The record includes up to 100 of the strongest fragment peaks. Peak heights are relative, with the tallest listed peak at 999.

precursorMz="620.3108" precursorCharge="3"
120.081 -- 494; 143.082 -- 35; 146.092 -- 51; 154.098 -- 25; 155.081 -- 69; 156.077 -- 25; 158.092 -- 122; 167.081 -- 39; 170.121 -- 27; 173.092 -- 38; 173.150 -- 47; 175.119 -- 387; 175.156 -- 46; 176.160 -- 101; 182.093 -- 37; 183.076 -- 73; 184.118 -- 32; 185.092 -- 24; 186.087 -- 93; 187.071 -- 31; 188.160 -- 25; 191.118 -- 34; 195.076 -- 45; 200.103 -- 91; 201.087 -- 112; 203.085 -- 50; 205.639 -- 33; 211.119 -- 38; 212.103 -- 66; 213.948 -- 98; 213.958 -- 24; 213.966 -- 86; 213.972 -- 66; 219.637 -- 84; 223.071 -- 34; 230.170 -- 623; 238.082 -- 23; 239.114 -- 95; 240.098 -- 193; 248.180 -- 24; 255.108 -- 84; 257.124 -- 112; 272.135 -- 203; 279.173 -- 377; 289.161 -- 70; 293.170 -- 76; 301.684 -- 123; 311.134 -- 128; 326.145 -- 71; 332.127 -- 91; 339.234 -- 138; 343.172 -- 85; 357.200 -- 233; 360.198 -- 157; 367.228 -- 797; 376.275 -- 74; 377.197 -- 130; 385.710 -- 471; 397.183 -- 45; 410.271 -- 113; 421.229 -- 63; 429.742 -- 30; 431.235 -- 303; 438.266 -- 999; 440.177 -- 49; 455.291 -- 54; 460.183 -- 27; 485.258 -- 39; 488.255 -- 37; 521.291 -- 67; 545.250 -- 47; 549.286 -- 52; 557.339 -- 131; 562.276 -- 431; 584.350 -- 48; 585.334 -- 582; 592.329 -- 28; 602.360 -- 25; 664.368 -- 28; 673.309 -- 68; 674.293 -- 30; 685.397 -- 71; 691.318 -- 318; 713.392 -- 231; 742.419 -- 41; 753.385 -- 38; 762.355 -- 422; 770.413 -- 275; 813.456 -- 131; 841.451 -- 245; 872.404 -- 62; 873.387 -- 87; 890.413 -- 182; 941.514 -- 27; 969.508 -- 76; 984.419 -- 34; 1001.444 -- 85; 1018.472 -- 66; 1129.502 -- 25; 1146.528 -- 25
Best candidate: [+229.1629]-HAFQGAQQAEMAANR, probability 0.99
Modified residues: a TMT 6/10/11-plex tag on the N-terminus | Explained intensity: 78% | Cleavages seen: 14 of 14 | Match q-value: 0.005 | Termini: one end was not made by the enzyme
Fragment assignments:
  175.119 y1
  289.161 y2
  360.198 y3
  431.235 y4
  562.276 y5
  691.318 y6
  762.355 y7
  890.413 y8
  1018.472 y9
  1146.528 y11
  367.228 b1
  184.118 b1(2+)
  438.266 b2
  219.637 b2(2+)
  585.334 b3
  293.170 b3(2+)
  713.392 b4
  357.200 b4(2+)
  770.413 b5
  385.710 b5(2+)
  841.451 b6
  421.229 b6(2+)
  969.508 b7
  485.258 b7(2+)
  549.286 b8(2+)
  158.092 y1-NH3
  272.135 y2-NH3
  343.172 y3-NH3
  673.309 y6-H2O
  674.293 y6-NH3
  872.404 y8-H2O
  873.387 y8-NH3
  1001.444 y9-NH3
  1129.502 y11-NH3
  753.385 b5-NH3
  377.197 b5-NH3(2+)
  339.234 a1
  410.271 a2
  557.339 a3
  685.397 a4
  742.419 a5
  813.456 a6
  941.514 a7
  143.082 internal AA
  173.092 internal AE-CO
  183.076 internal AE-H2O
  186.087 internal QG
  200.103 internal AQ
  201.087 internal AE
  203.085 internal MA
  257.124 internal QQ
  332.127 internal AEM
  460.183 internal QAEM
  120.081 Imm-F
  230.170 whole tag

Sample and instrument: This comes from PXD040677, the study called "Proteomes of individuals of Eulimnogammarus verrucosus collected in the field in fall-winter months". Sample details: organism: Eulimnogammarus verrucosus; material: whole body; setting: lake littoral, field collected. The digest was prepared with trypsin. What were the spectra measured on? Q Exactive HF. These are deconvoluted peaks, so an ion of higher charge, the precursor included, can appear at its 1+ m/z.